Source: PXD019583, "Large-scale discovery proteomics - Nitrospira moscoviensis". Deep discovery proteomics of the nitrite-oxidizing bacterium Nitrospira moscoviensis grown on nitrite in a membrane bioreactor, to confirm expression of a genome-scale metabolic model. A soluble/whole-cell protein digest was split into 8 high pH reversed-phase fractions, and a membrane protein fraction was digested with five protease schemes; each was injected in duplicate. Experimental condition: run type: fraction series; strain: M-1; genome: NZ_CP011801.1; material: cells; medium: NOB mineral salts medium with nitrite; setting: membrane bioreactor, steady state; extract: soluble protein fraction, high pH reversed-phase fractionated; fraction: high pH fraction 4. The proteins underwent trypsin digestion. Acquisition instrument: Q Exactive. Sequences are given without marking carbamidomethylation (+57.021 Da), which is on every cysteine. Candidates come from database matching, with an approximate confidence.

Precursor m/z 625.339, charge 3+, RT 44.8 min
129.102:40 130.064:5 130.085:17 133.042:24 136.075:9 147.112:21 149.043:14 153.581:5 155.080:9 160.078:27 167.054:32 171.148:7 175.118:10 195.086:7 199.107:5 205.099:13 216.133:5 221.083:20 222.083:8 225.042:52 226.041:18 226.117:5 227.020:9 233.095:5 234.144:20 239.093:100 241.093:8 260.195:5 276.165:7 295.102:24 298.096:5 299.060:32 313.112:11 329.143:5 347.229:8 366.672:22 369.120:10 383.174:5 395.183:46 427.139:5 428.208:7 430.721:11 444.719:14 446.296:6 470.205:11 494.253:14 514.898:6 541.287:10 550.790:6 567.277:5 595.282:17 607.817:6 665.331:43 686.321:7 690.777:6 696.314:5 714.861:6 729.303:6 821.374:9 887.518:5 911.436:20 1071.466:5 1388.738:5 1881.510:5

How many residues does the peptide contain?
18 residues in total.

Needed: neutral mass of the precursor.
M = (m/z − 1.00728) × 3 = 1872.995 Da.

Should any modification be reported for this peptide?
None to report.

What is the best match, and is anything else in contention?
HGETVAHGVVLNDVVISK (high)

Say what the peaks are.
147.112 y1 | 234.144 y2 | 347.229 y3 | 446.296 y4 | 887.518 y8 | 195.086 b2 | 595.282 b6 | 366.672 b7 2+ | 395.183 b8 2+ | 444.719 b9 2+ | 494.253 b10 2+ | 550.790 b11 2+ | 607.817 b12 2+ | 665.331 b13 2+ | 714.861 b14 2+ | 129.102 y1-H2O | 130.085 y1-NH3 | 216.133 y2-H2O | 329.143 internal NDV

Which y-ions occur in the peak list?
y1, y2, y3, y4 and y8.

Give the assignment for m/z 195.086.
The signal at m/z 195.086 corresponds to b2, namely the first 2 residues (HG), charge 1+.